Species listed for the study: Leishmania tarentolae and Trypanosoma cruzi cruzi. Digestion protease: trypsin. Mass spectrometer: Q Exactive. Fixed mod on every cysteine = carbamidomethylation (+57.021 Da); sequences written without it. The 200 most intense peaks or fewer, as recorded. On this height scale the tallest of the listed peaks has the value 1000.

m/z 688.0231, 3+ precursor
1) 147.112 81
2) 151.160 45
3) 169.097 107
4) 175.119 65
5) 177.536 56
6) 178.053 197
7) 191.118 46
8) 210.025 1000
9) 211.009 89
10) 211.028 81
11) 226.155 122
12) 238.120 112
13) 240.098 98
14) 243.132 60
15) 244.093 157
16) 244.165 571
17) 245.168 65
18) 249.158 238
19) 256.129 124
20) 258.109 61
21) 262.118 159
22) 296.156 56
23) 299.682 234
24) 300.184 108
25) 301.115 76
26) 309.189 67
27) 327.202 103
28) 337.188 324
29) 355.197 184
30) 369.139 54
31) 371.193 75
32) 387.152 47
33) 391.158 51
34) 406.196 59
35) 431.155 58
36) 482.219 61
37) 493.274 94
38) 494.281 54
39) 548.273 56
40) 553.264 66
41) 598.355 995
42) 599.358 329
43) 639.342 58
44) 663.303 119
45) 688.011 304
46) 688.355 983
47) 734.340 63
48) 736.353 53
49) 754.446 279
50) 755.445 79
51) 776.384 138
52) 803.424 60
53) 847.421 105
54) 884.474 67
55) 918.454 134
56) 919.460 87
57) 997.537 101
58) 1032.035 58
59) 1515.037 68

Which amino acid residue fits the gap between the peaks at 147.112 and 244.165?
The spacing comes out at 97.053. That corresponds to proline (P), residue mass 97.053.

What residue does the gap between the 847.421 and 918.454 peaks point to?
Difference 71.033, in line with alanine (A) (residue mass 71.037).

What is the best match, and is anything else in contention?
YLEQEIAAFNEGVPASVPK
Posterior probability: 99%
Alternative assignments: none found

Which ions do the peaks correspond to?
y6 = 598.355, y2 = 244.165, y6 isotope = 599.358, y8 = 754.446, a2 = 249.158, y6++ = 299.682, internal VPAS = 355.197, internal FN = 262.118, internal NE = 244.093, b6 = 776.384, b8 = 918.454, internal PAS = 256.129, y2-H2O = 226.155, b5 = 663.303, internal PAS-H2O = 238.120, y6++ isotope = 300.184, internal PA = 169.097, b7 = 847.421, y10 = 997.537, internal EQ-H2O = 240.098, b8 isotope = 919.460, y1 = 147.112, y8 isotope = 755.445, internal NEG = 301.115, internal LEQ = 371.193, y2 isotope = 245.168, internal EQ = 258.109, internal LE = 243.132, b3 = 406.196, internal EQE-H2O = 369.139, internal FNE = 391.158, internal EQE = 387.152

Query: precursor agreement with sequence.
From the calculated m/z, 688.0212, an error of +2.7 ppm follows.

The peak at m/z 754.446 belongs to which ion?
At m/z 754.446 the ion is y8, which denotes the last 8 residues (GVPASVPK), charge 1+.